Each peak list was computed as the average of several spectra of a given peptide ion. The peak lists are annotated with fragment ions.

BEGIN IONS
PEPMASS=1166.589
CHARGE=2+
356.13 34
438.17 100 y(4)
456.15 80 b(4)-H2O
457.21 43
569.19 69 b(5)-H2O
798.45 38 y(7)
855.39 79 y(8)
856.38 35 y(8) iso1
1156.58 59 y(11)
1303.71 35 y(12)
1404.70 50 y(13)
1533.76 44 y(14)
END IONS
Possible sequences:
1) ENTEIIVETFTSLGFNVYGAK - 0.90
Modifications: none
Formula: C106H162N24O35
Theoretical neutral mass: 2331.1634 Da
Bonds covered: 7 of 20
Order not fixed by the main ion series: E1-V7, T11-L13, F15-V17, Y18-K21

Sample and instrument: Organism(s): Zea mays. The spectra were recorded with HCD fragmentation. Fragment m/z values are accurate only to about 0.5.